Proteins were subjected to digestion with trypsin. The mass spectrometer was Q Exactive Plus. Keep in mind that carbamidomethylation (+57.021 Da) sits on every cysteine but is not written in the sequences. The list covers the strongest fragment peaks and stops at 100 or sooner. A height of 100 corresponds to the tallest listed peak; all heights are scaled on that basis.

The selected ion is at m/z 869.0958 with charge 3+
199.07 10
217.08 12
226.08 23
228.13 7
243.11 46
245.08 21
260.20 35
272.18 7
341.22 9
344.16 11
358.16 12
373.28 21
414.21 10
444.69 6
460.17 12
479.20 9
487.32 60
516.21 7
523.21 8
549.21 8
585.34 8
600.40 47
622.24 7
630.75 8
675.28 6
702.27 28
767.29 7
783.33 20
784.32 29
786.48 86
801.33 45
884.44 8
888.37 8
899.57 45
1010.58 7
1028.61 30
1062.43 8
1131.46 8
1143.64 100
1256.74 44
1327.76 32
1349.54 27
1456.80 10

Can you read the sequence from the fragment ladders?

Charge 3+ and m/z 869.0958 put the neutral mass of the precursor at 2604.266 Da.

y ions in order from the C-terminus, measured from water plus a proton (19.018):
y2 260.20: +241.18 = a gap (could be K + L/I, in either order)
y3 373.28: +113.08 = L/I
y4 487.32: +114.04 = N
y5 600.40: +113.08 = L/I
y6 786.48: +186.08 = W
y7 899.57: +113.09 = L/I
y8 1028.61: +129.04 = E
y9 1143.64: +115.03 = D
y10 1256.74: +113.10 = L/I
y11 1327.76: +71.02 = A
y12 1456.80: +129.04 = E
What is left from the last y ion to MH+: 1148.47 = residues not identified by this step

The b series goes from the N-terminus, and its starting value is a proton (1.007):
b2 243.11: +242.10 = a gap (could be N + Q, in either order)
b3 344.16: +101.05 = T
b5 516.21: +172.05 = a gap (could be D + G, in either order)
b 702.27: +186.06 = a gap (could be W, or A + D, or E + G, in either order)
b 801.33: +99.06 = V
b 888.37: +87.04 = S
b 1062.43: +174.06 = a mass that would fit S + S
b 1349.54: +287.11 = a gap (could be T + W, in either order)

Joining the ladders at b 1062.43 and y 1456.80: 87.05 = S

Sequence with mass gaps: <242.10>T<172.05><186.06>VS<174.06>SEALDELWLNL<241.18>. Leu and Ile weigh the same, so both are written L.

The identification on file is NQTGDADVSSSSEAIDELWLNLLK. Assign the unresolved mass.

- NQ: calculated 242.102, observed 242.10
- GD: calculated 172.048, observed 172.05
- AD: calculated 186.064, observed 186.06
- SS: calculated 174.064, observed 174.06
- LK: calculated 241.179, observed 241.18
Peptide mass: 2604.256 Da (calculated).

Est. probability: 99%
Marked peaks:
internal-SE-H2O 199.07
internal-SE 217.08
b2-NH3 226.08
internal-LN 228.13
b2 243.11
internal-DE 245.08
y2 260.20
internal-LNL 341.22
b3 344.16
internal-IDE 358.16
y3 373.28
internal-WLN 414.21
y4 487.32
b5 516.21
y5 600.40
b7 702.27
b8-H2O 783.33
b8-NH3 784.32
y6 786.48
b8 801.33
b9 888.37
y7 899.57
y8 1028.61
b11 1062.43
b12-H2O 1131.46
y9 1143.64
y10 1256.74
y11 1327.76
b14 1349.54
y12 1456.80